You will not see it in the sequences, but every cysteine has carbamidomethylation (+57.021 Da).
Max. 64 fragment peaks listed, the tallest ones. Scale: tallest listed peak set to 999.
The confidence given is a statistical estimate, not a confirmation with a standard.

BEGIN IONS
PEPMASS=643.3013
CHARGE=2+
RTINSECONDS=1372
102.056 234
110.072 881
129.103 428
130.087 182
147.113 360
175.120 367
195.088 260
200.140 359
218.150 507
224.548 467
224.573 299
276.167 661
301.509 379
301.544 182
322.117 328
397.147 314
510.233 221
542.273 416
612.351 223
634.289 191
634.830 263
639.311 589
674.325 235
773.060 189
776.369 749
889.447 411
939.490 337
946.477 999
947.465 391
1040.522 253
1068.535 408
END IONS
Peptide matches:
  SDHGLHSFETR	99%
Calculated mass: 1284.5847 Da; Precursor error: +2.6 ppm; Cleavages seen: 7 of 10; Order not fixed by the main ion series: S1-D2, S7-E9
Fragment annotation: immonium E = 102.056, immonium H = 110.072, y1 = 175.120, HG internal = 195.088, y2 = 276.167, b3-H2O = 322.117, b4 = 397.147, b5 = 510.233, y9++ = 542.273, precursor-H2O++ = 634.289, y5 = 639.311, y6 = 776.369, y7 = 889.447, y8 = 946.477

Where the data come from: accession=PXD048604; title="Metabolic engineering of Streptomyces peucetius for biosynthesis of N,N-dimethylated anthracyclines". The sample was taken from Streptomyces peucetius subsp. caesius. Digestion was done with trypsin. Instrument = Q Exactive HF; fragmentation = HCD.